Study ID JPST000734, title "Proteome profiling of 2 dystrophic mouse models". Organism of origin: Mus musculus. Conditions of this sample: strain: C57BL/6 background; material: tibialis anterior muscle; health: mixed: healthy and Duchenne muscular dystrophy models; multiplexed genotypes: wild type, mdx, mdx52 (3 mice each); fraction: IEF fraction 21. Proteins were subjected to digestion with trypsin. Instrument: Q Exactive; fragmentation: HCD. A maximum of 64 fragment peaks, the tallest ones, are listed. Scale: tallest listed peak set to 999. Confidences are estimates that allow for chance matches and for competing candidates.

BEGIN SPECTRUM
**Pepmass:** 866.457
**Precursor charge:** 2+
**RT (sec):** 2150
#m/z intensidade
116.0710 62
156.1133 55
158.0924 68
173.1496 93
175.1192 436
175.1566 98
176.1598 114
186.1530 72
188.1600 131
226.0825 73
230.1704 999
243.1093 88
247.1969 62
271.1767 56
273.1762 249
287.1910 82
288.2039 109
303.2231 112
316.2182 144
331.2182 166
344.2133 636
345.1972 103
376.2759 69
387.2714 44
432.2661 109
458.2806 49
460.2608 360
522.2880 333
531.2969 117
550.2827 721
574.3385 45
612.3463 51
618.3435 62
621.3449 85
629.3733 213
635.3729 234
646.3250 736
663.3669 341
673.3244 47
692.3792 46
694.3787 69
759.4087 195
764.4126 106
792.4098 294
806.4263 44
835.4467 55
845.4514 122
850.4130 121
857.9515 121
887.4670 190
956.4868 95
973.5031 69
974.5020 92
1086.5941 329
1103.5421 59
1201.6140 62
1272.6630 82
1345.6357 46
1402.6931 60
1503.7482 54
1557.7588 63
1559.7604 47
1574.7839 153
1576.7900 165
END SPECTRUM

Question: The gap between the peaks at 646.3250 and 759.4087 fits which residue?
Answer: It works out to 113.0837, which fits leucine or isoleucine (L/I) (residue mass 113.0841).

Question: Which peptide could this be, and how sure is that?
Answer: (tmt)-TEADLQSENQVLR
Assignment confidence: almost certain

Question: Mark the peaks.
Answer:
y1-NH3	158.09
y1	175.12
tag ion	230.17
y2-NH3	271.18
y2	288.20
a1	303.22
b1	331.22
y3	387.27
a2	432.27
b2	460.26
b3	531.30
y5-NH3	612.35
y5	629.37
b4	646.33
b5	759.41
y7	845.45
prec-NH3^2+	857.95
b6	887.47
b7-H2O	956.49
y8	973.50
b7	974.50
y9	1086.59
b8	1103.54
y10	1201.61
y11	1272.66
b10	1345.64

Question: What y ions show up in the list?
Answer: y1, y2, y3, y5, y7, y8, y9, y10 and y11.

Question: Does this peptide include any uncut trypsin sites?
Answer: None.

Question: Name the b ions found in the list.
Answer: b1, b2, b3, b4, b5, b6, b7, b8 and b10.